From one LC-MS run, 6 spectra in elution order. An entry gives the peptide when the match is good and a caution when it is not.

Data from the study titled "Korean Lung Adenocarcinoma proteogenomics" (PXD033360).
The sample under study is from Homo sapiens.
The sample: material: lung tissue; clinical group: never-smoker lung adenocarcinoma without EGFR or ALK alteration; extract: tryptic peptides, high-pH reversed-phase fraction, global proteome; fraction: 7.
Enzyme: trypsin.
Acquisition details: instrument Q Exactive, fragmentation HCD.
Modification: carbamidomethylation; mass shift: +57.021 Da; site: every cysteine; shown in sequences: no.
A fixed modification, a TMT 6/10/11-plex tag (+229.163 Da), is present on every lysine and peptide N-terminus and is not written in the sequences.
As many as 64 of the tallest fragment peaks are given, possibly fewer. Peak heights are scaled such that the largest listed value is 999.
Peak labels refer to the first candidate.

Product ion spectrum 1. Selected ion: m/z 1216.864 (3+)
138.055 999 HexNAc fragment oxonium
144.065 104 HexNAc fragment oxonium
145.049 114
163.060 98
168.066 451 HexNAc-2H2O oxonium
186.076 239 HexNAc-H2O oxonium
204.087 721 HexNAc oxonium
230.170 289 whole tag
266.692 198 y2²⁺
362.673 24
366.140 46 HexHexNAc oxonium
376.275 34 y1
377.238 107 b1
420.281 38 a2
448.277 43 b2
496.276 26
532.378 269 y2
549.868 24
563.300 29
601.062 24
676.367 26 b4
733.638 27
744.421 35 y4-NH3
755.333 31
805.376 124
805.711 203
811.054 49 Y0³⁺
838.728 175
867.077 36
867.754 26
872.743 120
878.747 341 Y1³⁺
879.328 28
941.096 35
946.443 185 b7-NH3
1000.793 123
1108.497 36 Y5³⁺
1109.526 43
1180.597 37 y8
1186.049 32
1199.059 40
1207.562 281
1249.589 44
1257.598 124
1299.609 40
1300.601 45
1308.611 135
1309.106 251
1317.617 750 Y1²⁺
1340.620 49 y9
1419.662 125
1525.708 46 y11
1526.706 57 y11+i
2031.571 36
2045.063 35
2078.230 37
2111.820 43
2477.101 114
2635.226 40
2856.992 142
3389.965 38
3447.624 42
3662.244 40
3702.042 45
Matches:
#1 FAN(HexNAc2Hex5)NTEGQCGTCTNDRK selected as M+1 - probable, 90%
Calculated monoisotopic mass: 3646.5651 Da
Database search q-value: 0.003

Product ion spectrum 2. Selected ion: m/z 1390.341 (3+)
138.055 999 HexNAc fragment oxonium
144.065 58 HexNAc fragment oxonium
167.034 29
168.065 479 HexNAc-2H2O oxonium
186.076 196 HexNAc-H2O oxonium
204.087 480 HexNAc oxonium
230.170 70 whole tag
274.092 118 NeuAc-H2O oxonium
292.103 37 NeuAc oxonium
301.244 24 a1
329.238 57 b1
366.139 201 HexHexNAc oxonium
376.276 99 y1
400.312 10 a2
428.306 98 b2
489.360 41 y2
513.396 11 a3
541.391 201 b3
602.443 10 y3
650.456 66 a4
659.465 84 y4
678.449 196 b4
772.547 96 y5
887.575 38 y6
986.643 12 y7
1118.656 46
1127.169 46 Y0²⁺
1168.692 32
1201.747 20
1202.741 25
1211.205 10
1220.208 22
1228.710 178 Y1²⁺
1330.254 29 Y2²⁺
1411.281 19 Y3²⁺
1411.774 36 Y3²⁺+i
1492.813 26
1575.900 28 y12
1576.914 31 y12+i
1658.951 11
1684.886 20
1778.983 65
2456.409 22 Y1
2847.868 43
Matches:
#1 VVLHPN(HexNAc4Hex5NeuAc1)YSQVDIGLIK selected as M+2 - probable, 90%
Calculated monoisotopic mass: 4166.0069 Da
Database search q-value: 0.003

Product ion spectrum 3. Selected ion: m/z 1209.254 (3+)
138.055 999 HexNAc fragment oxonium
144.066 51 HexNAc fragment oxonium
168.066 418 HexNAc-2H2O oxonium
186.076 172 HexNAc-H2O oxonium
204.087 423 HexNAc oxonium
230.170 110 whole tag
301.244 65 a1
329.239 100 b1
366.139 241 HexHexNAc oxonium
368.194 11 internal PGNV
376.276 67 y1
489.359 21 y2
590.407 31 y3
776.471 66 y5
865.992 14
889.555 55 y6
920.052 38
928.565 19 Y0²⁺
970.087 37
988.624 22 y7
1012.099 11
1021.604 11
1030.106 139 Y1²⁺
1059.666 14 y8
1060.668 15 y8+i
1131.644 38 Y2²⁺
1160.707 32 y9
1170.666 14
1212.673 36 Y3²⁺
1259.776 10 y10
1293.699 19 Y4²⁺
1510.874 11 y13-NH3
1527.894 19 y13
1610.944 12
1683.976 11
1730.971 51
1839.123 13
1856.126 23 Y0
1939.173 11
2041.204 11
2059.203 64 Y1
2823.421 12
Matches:
#1 VPGNVTAVLGETLK with an N-glycan of about 1769 Da, composition not settled, taking the precursor as the M+1 isotope peak - probable, 90%

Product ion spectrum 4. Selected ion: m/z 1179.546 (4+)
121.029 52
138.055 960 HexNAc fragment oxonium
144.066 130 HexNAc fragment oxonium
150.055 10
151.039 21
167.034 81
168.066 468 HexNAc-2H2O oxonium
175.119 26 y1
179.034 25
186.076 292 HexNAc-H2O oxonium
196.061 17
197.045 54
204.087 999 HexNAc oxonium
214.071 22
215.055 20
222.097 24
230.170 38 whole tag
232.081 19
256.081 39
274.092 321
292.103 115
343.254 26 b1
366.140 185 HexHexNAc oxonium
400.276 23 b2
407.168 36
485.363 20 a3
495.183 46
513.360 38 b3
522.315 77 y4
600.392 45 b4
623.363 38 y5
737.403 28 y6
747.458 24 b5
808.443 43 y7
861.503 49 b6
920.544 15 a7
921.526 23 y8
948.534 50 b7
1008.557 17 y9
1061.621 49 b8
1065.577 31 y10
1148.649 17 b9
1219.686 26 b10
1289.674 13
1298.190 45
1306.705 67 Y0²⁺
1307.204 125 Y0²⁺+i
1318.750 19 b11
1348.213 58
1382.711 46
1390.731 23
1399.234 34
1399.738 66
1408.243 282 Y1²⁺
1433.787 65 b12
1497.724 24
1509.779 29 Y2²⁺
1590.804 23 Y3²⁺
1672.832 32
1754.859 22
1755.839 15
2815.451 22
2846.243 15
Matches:
#1 LGLSFNSISAVDNGSLANTPHLR, glycosylated (about 2102 Da of glycan, composition uncertain), taking the precursor as the M+1 isotope peak - probable, 90%

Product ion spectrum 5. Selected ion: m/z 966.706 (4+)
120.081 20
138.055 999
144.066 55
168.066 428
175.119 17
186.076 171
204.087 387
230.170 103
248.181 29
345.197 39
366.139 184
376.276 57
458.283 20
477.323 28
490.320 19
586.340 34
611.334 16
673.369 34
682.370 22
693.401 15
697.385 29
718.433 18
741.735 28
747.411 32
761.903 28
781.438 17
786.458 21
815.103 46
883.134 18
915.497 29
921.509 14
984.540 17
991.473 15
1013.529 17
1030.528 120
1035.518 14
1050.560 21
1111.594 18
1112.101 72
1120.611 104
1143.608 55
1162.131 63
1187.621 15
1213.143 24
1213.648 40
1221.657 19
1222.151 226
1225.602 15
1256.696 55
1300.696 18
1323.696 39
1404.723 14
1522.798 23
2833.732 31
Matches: unknown

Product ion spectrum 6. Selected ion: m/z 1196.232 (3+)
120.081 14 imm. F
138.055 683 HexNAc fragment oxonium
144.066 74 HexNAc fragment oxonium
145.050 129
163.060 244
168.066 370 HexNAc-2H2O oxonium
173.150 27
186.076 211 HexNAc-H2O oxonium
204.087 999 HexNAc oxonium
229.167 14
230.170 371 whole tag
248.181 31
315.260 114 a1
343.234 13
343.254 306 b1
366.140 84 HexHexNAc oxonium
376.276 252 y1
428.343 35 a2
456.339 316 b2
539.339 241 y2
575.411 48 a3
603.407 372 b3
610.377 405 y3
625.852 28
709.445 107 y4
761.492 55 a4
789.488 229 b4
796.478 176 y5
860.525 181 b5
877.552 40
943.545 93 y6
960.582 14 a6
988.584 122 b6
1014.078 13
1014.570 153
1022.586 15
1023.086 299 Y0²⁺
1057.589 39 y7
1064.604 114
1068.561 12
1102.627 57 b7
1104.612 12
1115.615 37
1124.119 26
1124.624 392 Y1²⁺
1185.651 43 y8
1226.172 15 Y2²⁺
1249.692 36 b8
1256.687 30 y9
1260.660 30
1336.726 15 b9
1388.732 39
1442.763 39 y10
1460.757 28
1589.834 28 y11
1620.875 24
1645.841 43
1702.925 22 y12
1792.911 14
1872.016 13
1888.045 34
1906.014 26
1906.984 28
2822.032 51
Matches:
#1 ILFWAQN(HexNAc2Hex7)FSVAYK selected as M+1 - probable, 90%
Calculated monoisotopic mass: 3584.6837 Da
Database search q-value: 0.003